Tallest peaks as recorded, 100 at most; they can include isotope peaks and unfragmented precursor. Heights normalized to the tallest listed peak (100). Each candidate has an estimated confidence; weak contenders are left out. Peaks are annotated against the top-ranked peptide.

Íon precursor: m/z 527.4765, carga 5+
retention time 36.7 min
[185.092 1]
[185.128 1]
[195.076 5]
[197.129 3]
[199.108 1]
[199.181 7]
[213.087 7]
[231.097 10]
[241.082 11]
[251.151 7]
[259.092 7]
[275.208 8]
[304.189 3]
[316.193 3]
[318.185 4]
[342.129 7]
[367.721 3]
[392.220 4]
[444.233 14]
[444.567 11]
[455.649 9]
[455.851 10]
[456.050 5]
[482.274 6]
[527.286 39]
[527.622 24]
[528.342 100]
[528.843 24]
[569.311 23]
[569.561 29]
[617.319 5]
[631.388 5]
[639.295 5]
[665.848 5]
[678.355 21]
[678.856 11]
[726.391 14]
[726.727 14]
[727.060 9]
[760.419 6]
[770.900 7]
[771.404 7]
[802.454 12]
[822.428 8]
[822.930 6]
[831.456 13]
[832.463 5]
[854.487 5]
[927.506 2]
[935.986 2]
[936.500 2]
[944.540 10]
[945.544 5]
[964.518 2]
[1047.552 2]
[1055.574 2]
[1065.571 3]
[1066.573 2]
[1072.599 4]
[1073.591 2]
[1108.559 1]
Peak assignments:
- 275.21: y2+
- 316.19: y5++
- 760.42: y6+
- 831.46: y7+
- 944.54: y8+
- 1072.60: y9+
- 770.90: y13++
- 726.39: y19+++
- 455.65: y20^5
- 259.09: b2+
- 927.51: y8-NH3+
- 1055.57: y9-NH3+
- 241.08: b2-H2O+
- 342.13: b3-H2O+
- 231.10: a2+
- 455.85: y20^5 isotope
- 456.05: y20^5 2nd isotope
- 726.73: y19+++ isotope
- 727.06: y19+++ 2nd isotope
- 771.40: y13++ isotope
- 832.46: y7+ isotope
- 945.54: y8+ isotope
Best candidate: EETPGQRPVVTETHQLAELNEKK
Probability correct: 90%
Alternatives: -
Formula: C112H185N33O40
Calculated monoisotopic mass: 2632.3457 Da
Cleavages seen: 10 of 22
From protein: Serine/arginine repetitive matrix protein 2 (Srrm2, Q8BTI8)
Position in protein: 109-131
Neutral mass: 2632.346 Da
Order taken from the database: G5-V10, T11-H14, L19-E21

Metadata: The sample comes from Mus musculus. The sample: material: nuclear extract; extract: GFP-trap immunoprecipitate. Digestion protease: trypsin. The mass spectrometer used was Q Exactive HF-X, with HCD as the fragmentation method.